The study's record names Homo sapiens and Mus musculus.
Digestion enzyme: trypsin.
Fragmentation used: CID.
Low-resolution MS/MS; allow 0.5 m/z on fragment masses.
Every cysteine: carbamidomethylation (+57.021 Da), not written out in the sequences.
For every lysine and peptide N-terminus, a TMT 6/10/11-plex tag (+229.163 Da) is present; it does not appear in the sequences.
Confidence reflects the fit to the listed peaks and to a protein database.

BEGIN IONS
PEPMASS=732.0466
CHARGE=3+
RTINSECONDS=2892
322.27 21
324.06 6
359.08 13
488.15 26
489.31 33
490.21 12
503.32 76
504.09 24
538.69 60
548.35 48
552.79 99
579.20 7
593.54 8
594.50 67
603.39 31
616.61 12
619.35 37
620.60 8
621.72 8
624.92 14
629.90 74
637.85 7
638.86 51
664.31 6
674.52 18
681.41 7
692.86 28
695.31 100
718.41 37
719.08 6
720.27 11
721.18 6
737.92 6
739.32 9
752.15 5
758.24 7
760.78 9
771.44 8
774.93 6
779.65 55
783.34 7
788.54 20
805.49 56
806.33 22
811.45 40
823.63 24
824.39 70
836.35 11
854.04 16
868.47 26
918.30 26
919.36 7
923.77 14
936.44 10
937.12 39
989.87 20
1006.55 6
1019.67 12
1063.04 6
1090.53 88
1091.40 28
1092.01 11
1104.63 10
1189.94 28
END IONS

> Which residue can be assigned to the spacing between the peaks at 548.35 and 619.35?
Observed difference: 71.00. Matching residue: alanine (A). Residue mass: 71.04.

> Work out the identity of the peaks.
322.27 = y(2); 548.35 = y(4); 619.35 = y(5); 718.41 = y(6); 805.49 = y(7); 1090.53 = y(10); 692.86 = y(13)^2; 760.78 = y(14)^2; 854.04 = y(15)^2; 488.15 = b(2); 811.45 = b(4); 868.47 = b(5); 503.32 = b(6)^2; 1104.63 = b(7); 552.79 = b(7)^2; 603.39 = b(8)^2; 638.86 = b(9)^2; 695.31 = b(10)^2; 739.32 = b(11)^2; 788.54 = b(12)^2; 824.39 = b(13)^2; 937.12 = b(15)^2; 752.15 = y(14)-H2O^2; 594.50 = b(8)-H2O^2; 629.90 = b(9)-H2O^2; 779.65 = b(12)-H2O^2; 783.34 = a(4); 806.33 = y(7) isotope; 1091.40 = y(10) isotope

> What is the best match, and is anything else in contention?
EEWHGHVTALSVAPEFR
Probability: 99%
Close rivals: none

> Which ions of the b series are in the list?
b2, b4, b5, b6, b7, b8, b9, b10, b11, b12, b13 and b15.